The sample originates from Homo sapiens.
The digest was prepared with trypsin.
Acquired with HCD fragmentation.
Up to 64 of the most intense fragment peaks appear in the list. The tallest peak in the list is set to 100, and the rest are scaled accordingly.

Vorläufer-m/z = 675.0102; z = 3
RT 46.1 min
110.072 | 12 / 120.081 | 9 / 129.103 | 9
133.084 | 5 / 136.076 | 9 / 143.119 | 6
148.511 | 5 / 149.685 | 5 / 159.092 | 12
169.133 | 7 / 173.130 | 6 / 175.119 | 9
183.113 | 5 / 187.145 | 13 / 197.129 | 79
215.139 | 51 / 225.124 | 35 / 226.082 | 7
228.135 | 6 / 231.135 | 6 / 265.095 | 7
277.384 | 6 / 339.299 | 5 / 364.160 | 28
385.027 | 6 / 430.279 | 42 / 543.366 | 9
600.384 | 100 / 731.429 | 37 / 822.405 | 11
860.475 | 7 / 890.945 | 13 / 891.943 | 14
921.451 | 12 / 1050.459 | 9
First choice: (ac)-SLPEHPAFQNEMGIAALR, 0.90
PTMs: acetylation on the N-terminus
Chemical formula: C89H139N25O27S
Intensity explained: 61%
Backbone bonds with an ion: 8 of 17
Stretches of unproven order: S1-L2, P3-F8, Q9-N10, A15-L17
Assignments:
600.384 y6
215.139 a2
430.279 y4
731.429 y7
225.124 b2-18
364.160 int PEH
890.945 y16^2
921.451 b8
110.072 imm. H
543.366 y5
175.119 y1
120.081 imm. F
860.475 y8